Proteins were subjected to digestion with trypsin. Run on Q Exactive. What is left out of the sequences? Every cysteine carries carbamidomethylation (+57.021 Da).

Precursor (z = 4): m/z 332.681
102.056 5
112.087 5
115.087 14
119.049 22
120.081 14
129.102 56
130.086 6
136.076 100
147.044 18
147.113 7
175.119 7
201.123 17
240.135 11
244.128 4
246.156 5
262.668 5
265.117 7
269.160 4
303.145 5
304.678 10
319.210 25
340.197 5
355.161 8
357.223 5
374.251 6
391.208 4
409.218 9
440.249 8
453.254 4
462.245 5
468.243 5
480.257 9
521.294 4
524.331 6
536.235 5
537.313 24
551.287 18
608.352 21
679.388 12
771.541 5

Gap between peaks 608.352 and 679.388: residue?
The step is 71.036; alanine (A) has residue mass 71.037 and matches it.

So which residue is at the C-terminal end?
Residue: lysine (K).

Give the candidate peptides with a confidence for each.
YEKDIAAYRAK
Confidence: 99%

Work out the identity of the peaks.
y1 +K: 147.113
y3 +RA: 374.251
y4 +Y: 537.313
y4++: 269.160
y5 +A: 608.352
y5++: 304.678
y6 +A: 679.388
y6++: 340.197
b4: 536.235
y1-H2O: 129.102
y1-NH3: 130.086
y2-NH3: 201.123
y3-NH3: 357.223
a2: 265.117
int. KD: 244.128
int. AYR: 391.208
int. AAYR: 462.245
Imm-E: 102.056
Imm-R-NH3: 112.087
Imm-Y: 136.076

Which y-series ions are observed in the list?
y1, y3, y4, y5 and y6.

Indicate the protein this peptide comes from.
High mobility group protein B1 (Hmgb1, P63158), residues 155 to 165 (not unique: other genes encoding it, 2).

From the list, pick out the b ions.
b4.